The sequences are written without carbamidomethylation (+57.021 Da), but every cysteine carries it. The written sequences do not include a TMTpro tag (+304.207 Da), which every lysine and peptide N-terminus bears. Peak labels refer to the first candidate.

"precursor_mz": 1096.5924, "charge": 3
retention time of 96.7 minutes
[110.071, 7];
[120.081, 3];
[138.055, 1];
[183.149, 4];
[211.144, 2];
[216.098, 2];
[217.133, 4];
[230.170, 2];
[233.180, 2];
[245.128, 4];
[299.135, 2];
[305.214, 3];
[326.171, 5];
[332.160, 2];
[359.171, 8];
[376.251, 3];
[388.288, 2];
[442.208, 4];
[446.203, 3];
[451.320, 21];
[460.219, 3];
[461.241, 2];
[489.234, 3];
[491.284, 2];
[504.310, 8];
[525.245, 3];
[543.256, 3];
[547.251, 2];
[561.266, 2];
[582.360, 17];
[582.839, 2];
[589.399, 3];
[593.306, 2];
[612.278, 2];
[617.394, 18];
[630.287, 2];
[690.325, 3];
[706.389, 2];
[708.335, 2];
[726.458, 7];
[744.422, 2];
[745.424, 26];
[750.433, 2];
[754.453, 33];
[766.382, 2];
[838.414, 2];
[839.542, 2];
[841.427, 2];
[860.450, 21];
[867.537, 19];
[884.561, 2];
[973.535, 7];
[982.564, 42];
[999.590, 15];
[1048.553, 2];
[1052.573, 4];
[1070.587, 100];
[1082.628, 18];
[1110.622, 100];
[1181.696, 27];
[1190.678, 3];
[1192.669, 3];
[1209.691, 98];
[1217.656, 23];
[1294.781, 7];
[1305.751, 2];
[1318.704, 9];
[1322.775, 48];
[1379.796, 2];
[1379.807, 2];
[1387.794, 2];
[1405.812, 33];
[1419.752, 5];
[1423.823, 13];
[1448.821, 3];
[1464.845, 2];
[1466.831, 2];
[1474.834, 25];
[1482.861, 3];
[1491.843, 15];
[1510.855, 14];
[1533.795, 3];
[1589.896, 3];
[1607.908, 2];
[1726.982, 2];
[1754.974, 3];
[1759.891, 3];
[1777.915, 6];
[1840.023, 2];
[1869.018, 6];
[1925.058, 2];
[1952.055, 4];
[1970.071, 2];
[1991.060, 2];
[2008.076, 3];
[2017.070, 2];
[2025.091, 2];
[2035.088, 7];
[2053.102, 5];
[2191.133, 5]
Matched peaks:
451.320 → y1+ +K
582.360 → y2+ +M
745.424 → y3+ +Y
860.450 → y4+ +D
973.535 → y5+ +L
1070.587 → y6+ +P
1217.656 → y7+ +F
1318.704 → y8+ +T
1419.752 → y9+ +T
1533.795 → y10+ +N
1777.915 → y12+ +PF
376.251 → b1+ +A
504.310 → b2+ +Q
617.394 → b3+ +I
754.453 → b4+ +H
867.537 → b5+ +L
982.564 → b6+ +D
1110.622 → b7+ +Q
1209.691 → b8+ +V
1322.775 → b9+ +I
1423.823 → b10+ +T
1510.855 → b11+ +S
1607.908 → b12+ +P
1754.974 → b13+ +F
1869.018 → b14+ +N
1970.071 → b15+ +T
1052.573 → y6-H2O+
1759.891 → y12-H2O+
1192.669 → b8-NH3+
1305.751 → b9-NH3+
1405.812 → b10-H2O+
1589.896 → b12-H2O+
1952.055 → b15-H2O+
2053.102 → b16-H2O+
589.399 → a3+
726.458 → a4+
839.542 → a5+
1082.628 → a7+
1181.696 → a8+
1294.781 → a9+
1482.861 → a11+
1726.982 → a13+
183.149 → int PL-CO
211.144 → int PL
216.098 → int NT
217.133 → int PF-CO
245.128 → int PF
326.171 → int PLD
332.160 → int SPF
359.171 → int PFN
446.203 → int SPFN
460.219 → int PFNT
489.234 → int PLDY
561.266 → int PFNTT
708.335 → int PFNTTF
110.071 → immonium H
120.081 → immonium F
305.214 → intact tag
Top hit: AQIHLDQVITSPFNTTFPLDYMK (confidence 99%)
Modifications: only the fixed ones
Elemental formula: C139[13C]14H237N31[15N]4O42S
Theoretical neutral mass: 3286.7557 Da
Explained intensity: 86%
Backbone bonds with an ion: 22 of 22
Stretches of unproven order: none

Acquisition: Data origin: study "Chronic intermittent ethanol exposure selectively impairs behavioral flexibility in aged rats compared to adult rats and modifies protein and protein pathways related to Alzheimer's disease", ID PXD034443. The sample under study is from Rattus norvegicus. The sample: material: hippocampus; time: aged (70 weeks old at start); tmt mix: ethanol gavage and water gavage rats; fraction: 14. Cleaved with trypsin. Mass spectrometer used: Q Exactive HF.